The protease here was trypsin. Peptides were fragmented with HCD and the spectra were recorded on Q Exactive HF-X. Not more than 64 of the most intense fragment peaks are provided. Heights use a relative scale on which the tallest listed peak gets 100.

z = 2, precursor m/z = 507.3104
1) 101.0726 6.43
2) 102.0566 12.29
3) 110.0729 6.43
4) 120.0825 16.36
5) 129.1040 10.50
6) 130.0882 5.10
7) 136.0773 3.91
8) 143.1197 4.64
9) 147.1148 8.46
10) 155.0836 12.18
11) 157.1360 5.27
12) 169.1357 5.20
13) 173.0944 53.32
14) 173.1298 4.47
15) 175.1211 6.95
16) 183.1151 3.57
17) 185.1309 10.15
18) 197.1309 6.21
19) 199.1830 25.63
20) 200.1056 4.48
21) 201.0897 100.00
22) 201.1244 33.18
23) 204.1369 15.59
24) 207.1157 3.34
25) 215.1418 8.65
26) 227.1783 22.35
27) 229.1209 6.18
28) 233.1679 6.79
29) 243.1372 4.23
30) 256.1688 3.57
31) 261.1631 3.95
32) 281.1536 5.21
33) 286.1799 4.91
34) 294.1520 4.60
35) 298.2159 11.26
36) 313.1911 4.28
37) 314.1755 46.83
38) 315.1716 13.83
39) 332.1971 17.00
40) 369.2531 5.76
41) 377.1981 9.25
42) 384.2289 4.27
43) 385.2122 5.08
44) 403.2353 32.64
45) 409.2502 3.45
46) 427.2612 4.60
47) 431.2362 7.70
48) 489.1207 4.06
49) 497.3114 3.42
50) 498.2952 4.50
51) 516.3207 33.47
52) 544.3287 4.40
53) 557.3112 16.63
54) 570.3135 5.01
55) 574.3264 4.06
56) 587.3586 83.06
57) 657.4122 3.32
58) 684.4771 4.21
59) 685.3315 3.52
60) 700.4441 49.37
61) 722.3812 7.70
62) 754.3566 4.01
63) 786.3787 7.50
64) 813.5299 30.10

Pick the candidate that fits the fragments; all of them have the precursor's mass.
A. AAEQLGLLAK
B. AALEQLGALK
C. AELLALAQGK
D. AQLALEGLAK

Final answer: C, AELLALAQGK. Matched b and y ions by option: 1 for A, 3 for B, 12 for C and 5 for D.

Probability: 99%
Peak identities:
Q immonium	101.0726
E immonium	102.0566
y1-H2O	129.1040
y1-NH3	130.0882
y1	147.1148
internal LA-CO	157.1360
a2	173.0944
internal LA	185.1309
internal LL-CO	199.1830
internal AQ	200.1056
b2	201.0897
y2	204.1369
internal EL-CO	215.1418
internal LL	227.1783
internal EL	243.1372
internal ALA	256.1688
a3	286.1799
internal LLA	298.2159
internal LAQ	313.1911
b3	314.1755
y3-NH3	315.1716
y3	332.1971
internal LALA	369.2531
internal ALAQ	384.2289
y4	403.2353
b4-H2O	409.2502
b4	427.2612
b5	498.2952
y5	516.3207
y6	587.3586
y7	700.4441
y8	813.5299